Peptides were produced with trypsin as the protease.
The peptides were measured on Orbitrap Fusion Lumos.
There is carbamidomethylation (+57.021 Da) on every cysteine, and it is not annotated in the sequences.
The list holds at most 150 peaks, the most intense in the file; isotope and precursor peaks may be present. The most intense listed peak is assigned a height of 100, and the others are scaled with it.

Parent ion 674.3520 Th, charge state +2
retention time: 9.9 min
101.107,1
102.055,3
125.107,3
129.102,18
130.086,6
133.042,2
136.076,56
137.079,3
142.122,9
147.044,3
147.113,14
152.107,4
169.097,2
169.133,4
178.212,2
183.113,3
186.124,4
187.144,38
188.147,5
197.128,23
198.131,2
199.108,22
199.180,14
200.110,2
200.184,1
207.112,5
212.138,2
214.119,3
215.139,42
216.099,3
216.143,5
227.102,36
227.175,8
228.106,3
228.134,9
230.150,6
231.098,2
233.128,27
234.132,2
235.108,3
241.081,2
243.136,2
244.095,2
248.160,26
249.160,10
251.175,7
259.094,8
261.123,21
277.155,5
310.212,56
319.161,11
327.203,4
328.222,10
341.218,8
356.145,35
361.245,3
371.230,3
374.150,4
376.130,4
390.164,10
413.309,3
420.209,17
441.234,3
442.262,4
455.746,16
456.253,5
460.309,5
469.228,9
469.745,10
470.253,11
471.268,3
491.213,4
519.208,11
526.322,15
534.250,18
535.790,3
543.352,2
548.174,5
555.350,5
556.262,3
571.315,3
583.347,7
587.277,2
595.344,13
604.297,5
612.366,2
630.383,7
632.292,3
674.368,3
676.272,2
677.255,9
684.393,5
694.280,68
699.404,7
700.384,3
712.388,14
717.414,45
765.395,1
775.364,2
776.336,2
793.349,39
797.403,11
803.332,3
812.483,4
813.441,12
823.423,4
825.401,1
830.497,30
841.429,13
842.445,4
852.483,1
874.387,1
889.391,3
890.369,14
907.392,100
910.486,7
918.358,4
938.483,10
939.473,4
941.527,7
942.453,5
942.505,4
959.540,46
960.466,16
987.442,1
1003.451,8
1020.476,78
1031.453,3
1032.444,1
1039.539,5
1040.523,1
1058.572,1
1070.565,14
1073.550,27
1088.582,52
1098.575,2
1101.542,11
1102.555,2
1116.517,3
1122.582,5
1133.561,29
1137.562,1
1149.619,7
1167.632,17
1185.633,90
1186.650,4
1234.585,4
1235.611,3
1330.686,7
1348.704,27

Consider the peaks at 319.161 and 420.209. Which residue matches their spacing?
Gap of 101.048 observed, consistent with residue mass 101.048 for threonine (T).

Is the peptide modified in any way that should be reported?
No, nothing to report.

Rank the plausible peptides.
LTILNVCNTGDK - very strong, 99%

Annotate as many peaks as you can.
{"147.11": "y1", "319.16": "y3", "420.21": "y4", "534.25": "y5", "694.28": "y6", "793.35": "y7", "907.39": "y8", "1020.48": "y9", "1133.56": "y10", "215.14": "b2", "328.22": "b3", "555.35": "b5", "129.10": "y1-H2O", "130.09": "y1-NH3", "676.27": "y6-H2O", "677.26": "y6-NH3", "890.37": "y8-NH3", "1003.45": "y9-NH3", "197.13": "b2-H2O", "310.21": "b3-H2O", "910.49": "b8-H2O", "187.14": "a2", "327.20": "int LNV", "341.22": "int ILN", "374.15": "int NVC", "376.13": "int CNT", "442.26": "int TILN", "101.11": "immonium K", "133.04": "immonium C(cam)", "188.15": "a2 iso1", "198.13": "b2-H2O iso1", "216.14": "b2 iso1"}

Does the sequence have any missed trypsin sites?
Zero missed sites.

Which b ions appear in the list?
b2, b3 and b5.